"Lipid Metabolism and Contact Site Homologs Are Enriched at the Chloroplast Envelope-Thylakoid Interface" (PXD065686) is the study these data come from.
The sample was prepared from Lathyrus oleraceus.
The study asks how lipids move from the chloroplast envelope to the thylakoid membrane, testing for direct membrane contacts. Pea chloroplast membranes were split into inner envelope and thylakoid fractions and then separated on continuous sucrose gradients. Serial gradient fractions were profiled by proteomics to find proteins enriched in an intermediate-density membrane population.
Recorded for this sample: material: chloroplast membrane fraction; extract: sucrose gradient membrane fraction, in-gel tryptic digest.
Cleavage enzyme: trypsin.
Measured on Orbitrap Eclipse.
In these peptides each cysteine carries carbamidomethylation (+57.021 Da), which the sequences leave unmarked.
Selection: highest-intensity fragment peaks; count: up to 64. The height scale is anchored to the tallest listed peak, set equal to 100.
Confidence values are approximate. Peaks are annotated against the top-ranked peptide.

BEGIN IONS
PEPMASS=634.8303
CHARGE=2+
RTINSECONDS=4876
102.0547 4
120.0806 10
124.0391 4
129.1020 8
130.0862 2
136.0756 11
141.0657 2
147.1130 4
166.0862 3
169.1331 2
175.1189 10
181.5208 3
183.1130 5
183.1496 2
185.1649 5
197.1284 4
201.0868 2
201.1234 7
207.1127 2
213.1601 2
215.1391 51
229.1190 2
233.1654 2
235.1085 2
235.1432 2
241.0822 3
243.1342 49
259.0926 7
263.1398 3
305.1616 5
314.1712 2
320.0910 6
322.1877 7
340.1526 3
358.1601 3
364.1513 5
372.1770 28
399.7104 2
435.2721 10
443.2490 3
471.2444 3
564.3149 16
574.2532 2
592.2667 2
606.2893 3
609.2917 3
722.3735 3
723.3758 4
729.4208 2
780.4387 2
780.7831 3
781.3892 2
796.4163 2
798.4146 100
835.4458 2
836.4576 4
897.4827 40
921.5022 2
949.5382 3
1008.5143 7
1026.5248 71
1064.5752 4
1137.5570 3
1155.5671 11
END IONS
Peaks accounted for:
798.4146	y6
1026.5248	y8
215.1391	a2
243.1342	b2
897.4827	y7
372.1770	b3
564.3149	y4
1155.5671	y9
136.0756	Imm-Y
435.2721	y3
120.0806	Imm-F
175.1189	y1
201.1234	internal EV-CO
322.1877	y2
1008.5143	y8-H2O
259.0926	internal EE
305.1616	y2-NH3
364.1513	internal YAE
102.0547	Imm-E
241.0822	internal EE-H2O
358.1601	internal EEV
443.2490	a4
471.2444	b4
1137.5570	y9-H2O
340.1526	internal EEV-H2O
263.1398	internal VY
229.1190	internal EV
781.3892	y6-NH3
207.1127	internal YA-CO
201.0868	internal AE
235.1085	internal YA
235.1432	internal VY-CO
314.1712	internal AEI
399.7104	y6(2+)
Match: LEEVYAEIFR (prob. 0.99)
Precursor mass error: +0.9 ppm
Explained intensity: 84%
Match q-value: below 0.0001
Protein: Methyltransferase (KIW84_050386, A0A9D4WL31)
Neutral mass: 1267.646 Da
Residues whose order the peaks leave open: Y5-A6